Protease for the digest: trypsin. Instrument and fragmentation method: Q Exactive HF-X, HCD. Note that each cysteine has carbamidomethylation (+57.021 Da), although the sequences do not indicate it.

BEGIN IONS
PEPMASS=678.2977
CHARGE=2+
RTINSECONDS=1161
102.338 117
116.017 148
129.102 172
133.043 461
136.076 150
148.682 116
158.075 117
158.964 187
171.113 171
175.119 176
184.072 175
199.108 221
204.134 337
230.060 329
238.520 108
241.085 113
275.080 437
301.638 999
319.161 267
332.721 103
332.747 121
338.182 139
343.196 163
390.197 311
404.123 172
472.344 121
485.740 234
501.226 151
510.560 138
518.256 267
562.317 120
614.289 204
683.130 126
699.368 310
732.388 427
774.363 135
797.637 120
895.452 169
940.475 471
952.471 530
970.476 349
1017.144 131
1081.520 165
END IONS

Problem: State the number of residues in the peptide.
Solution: The peptide is 12 residues long.

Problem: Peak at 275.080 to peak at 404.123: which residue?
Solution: Observed difference: 129.043. Matching residue: glutamate (E). Residue mass: 129.043.

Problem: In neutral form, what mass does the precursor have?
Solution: 1354.581 Da. Working: subtract the proton mass 1.00728 from the m/z, then multiply by 2.

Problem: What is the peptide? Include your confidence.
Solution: CNEGYTLQADGK (confidence 99%)

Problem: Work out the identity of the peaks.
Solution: y9 (952.471), a1 (133.043), b2 (275.080), y7 (732.388), y2 (204.134), y4 (390.197), y3 (319.161), y5 (518.256), b3 (404.123), y1-H2O (129.102), y8 (895.452), y10 (1081.520), int TLQ (343.196), y5-NH3 (501.226), immonium Y (136.076)

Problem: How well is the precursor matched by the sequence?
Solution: The m/z should be 678.2984 in theory, so the error is -1.1 ppm.

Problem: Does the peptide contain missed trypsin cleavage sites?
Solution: No missed cleavages.

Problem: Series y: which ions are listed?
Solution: y2, y3, y4, y5, y7, y8, y9 and y10.

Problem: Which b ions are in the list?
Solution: b2 and b3.